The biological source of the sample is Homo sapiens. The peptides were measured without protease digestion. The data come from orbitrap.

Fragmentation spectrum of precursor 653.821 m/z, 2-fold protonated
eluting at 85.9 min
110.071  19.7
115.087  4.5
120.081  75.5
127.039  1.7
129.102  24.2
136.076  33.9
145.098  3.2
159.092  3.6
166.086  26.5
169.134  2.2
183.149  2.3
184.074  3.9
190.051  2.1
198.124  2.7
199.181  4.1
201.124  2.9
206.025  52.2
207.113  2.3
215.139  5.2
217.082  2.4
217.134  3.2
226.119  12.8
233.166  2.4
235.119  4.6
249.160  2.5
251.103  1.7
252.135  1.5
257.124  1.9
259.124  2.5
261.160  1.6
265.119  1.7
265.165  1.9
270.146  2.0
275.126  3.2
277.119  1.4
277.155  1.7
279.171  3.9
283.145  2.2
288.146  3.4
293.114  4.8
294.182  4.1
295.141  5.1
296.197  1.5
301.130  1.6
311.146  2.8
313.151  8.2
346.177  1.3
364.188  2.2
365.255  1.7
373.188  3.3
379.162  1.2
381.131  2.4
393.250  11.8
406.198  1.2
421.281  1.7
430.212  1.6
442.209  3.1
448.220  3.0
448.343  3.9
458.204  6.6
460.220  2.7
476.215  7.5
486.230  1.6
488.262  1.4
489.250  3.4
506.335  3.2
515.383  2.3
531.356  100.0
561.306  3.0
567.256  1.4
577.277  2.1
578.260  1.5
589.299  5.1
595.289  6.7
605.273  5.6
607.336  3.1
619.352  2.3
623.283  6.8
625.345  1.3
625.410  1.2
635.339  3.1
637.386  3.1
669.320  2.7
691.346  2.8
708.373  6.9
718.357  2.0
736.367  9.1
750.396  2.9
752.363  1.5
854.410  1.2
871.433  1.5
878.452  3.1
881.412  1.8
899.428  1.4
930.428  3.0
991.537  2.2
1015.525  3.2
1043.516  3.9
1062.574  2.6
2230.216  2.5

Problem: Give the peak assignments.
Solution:
166.09 → y1
279.17 → y2
373.19 → b3
460.22 → b4
623.28 → b5
736.37 → b6
899.43 → b7
261.16 → y2-H2O
442.21 → b4-H2O
605.27 → b5-H2O
718.36 → b6-H2O
217.13 → a2
595.29 → a5
708.37 → a6
871.43 → a7
295.14 → PQS-H2O internal
313.15 → PQS internal
346.18 → SYI-H2O internal
364.19 → SYI internal
379.16 → QSY internal
406.20 → IYE internal
476.22 → PQSY internal
589.30 → PQSYI internal
752.36 → PQSYIY internal
120.08 → immonium F
136.08 → immonium Y

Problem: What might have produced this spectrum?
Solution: FPQSYIYEIF
Assignment confidence: 99%

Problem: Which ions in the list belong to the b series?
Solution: b3, b4, b5, b6 and b7.

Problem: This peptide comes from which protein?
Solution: Toll-like receptor 1 (TLR1, Q15399), residues 314 to 323.

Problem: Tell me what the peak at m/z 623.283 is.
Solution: m/z 623.283 = b5; the first 5 residues (FPQSY), charge 1+.